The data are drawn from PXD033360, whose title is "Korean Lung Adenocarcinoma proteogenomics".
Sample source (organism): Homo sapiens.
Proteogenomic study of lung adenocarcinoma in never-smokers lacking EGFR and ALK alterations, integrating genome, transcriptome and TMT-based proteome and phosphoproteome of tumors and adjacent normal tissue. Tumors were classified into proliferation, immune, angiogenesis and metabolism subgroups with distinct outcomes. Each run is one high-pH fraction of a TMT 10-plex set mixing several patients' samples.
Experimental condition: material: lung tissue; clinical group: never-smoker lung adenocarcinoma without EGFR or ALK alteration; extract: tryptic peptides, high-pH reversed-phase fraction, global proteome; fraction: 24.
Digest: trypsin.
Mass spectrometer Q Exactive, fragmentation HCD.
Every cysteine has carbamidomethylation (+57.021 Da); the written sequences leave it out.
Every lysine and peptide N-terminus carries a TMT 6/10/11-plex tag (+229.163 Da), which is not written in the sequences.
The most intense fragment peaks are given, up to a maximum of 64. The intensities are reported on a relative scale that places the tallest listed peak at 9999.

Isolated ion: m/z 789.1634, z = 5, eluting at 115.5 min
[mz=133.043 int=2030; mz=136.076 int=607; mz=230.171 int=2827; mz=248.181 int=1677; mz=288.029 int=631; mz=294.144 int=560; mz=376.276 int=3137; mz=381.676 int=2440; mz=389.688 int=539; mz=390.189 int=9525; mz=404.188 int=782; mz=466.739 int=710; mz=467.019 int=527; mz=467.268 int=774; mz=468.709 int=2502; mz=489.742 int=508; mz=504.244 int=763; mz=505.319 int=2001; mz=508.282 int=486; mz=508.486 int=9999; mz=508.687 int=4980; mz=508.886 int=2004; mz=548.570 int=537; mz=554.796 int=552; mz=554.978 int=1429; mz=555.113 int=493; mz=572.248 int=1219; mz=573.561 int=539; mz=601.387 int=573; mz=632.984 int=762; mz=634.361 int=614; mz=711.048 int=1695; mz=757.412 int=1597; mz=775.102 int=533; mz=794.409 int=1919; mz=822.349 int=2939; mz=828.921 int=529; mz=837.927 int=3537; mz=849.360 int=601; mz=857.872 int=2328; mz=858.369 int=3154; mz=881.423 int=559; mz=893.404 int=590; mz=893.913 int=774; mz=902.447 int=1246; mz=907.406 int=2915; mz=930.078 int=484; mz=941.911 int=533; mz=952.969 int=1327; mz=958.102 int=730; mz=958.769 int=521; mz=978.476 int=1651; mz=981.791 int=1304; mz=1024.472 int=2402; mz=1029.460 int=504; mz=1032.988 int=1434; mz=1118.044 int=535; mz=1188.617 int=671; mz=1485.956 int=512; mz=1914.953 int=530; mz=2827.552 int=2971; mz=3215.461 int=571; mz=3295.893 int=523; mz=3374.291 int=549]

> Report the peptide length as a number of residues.
Length: 29 residues.

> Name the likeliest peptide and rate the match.
CNM(ox)GYEYSERGDAVCTESGWRPLPSCEEK (0.90)

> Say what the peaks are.
- imm C(cam), 133.043
- imm Y, 136.076
- cleaved tag, 230.171
- y(1), 376.276
- y(6)^2, 489.742
- b(2), 504.244
- y(2), 505.319
- y(3), 634.361
- y(11)^2, 794.409
- y(12)-H2O^2, 828.921
- y(12)^2, 837.927
- y(5), 881.423
- y(13)^2, 902.447
- y(14)^2, 952.969
- y(6), 978.476
- y(24)^3, 1024.472
- y(15)^2, 1032.988
- y(17)^2, 1118.044
- y(8), 1188.617

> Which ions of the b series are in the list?
b2.

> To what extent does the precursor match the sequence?
Since the calculated m/z is 789.1579, the error works out to +7.0 ppm.

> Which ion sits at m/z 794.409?
The peak at m/z 794.409 is y(11)^2: the last 11 residues (GWRPLPSCEEK), charge 2+.

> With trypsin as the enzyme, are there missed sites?
1: after R10.